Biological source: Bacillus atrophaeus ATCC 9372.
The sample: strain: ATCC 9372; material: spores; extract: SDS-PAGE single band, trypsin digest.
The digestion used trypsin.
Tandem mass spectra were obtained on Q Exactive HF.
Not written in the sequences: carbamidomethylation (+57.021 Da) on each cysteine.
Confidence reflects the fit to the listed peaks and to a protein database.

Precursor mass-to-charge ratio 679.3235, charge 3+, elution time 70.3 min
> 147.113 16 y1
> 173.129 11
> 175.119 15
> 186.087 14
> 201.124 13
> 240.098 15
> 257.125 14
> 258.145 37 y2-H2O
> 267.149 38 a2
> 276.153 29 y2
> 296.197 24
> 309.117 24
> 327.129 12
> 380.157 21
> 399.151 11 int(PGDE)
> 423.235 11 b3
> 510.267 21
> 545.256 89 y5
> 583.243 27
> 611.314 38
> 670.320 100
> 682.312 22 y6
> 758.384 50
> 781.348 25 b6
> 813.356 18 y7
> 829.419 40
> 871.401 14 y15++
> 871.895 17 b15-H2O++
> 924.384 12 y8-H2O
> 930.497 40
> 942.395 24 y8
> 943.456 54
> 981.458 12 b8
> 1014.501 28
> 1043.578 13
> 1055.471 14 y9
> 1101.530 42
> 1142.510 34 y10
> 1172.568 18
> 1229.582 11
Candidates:
1) FFKENDISIEMHPGDEK, probability 90%
Modifications: none | Calculated mass: 2034.9357 Da | Error: +6.4 ppm | Intensity explained: 40% | Bond coverage: 11 of 16 | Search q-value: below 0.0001 | Taxon: Bacillus atrophaeus | Observed mass: 2034.949 Da | Stretches of unproven order: E4-D6, P13-D15
Apparently also in the isolation window: QGASANAFTSFTR (2+), giving y1 = 175.119; b2 = 186.087; b3 = 257.125; y4 = 510.267; y5 = 611.314; y6 = 758.384; y7 = 829.419; y8 = 943.456; y9 = 1014.501; y10 = 1101.530; y11 = 1172.568; y12 = 1229.582